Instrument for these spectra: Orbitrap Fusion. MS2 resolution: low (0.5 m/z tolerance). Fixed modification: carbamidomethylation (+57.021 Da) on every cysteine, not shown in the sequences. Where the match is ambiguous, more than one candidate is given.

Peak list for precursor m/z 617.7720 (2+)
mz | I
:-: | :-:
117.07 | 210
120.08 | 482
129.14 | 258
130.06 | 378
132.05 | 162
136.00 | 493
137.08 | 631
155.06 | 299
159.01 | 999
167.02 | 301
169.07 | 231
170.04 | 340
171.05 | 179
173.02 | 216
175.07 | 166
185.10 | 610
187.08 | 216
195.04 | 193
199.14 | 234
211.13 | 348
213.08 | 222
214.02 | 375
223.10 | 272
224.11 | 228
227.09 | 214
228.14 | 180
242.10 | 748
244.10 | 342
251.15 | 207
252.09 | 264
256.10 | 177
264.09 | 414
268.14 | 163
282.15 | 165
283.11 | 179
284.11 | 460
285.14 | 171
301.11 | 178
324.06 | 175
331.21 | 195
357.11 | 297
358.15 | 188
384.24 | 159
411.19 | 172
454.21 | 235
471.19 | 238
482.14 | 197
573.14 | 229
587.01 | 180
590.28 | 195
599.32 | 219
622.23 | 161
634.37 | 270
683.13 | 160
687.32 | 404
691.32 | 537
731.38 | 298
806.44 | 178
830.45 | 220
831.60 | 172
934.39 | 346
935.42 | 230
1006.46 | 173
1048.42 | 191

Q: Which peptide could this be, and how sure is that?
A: WNGWGYNDSK(+8.01)
Estimated confidence: confident

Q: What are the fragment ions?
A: imm Y = 136.00 | y1-H2O = 137.08 | y1 = 155.06 | y2 = 242.10 | b2-H2O = 283.11 | b2-NH3 = 284.11 | b2 = 301.11 | y3 = 357.11 | b3 = 358.15 | y4-NH3 = 454.21 | y4 = 471.19 | y5 = 634.37 | y6 = 691.32 | y8 = 934.39 | y8 13C = 935.42 | y9 = 1048.42